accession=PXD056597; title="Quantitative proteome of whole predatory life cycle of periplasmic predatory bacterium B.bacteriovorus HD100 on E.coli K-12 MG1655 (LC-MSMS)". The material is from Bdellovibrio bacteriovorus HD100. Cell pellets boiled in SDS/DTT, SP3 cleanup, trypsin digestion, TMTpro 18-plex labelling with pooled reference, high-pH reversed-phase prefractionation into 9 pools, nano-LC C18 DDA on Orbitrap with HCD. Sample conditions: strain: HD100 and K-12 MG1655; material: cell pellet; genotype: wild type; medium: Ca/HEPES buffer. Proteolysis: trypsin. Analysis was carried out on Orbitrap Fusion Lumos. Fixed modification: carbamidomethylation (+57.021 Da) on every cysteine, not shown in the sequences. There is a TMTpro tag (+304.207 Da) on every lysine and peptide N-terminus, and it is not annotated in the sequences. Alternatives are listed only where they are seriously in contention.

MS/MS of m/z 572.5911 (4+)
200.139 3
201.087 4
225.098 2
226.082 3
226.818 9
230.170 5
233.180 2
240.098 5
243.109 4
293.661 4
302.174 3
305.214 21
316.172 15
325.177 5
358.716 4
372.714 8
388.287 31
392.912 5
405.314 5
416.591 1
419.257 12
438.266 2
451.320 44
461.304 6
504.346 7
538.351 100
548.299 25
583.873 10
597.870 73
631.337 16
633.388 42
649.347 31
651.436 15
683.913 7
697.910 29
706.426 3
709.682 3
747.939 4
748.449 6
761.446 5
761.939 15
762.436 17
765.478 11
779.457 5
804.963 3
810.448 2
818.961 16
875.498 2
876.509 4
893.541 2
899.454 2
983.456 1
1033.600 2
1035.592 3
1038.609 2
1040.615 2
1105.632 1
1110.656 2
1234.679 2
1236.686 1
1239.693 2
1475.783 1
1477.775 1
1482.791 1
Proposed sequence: NETLKAEQNLSK, very high, 99%
Mods: only the fixed ones | Molecular formula: C81[13C]21H174N20[15N]6O31 | Calculated mass: 2286.3365 Da | Precursor error: -0.5 ppm | Backbone bonds with an ion: 11 of 11 | Organism: Bdellovibrio bacteriovorus | Order not fixed by the main ion series: none
Assigned peaks: {"538.351": "y(2)", "597.870": "b(5)^2", "451.320": "y(1)", "633.388": "b(6)^2", "649.347": "b(3)", "697.910": "b(7)^2", "548.299": "b(2)", "305.214": "intact tag", "762.436": "b(4)", "631.337": "b(3)-H2O", "818.961": "b(9)^2", "761.939": "b(8)^2", "651.436": "y(3)", "419.257": "b(1)", "765.478": "y(4)", "504.346": "internal KA", "748.449": "y(4)-NH3", "761.446": "internal KAEQ", "201.087": "internal AE", "243.109": "internal QN", "876.509": "y(5)-NH3", "810.448": "b(9)-NH3^2", "875.498": "b(10)^2", "438.266": "y(5)-H2O^2", "893.541": "y(5)"}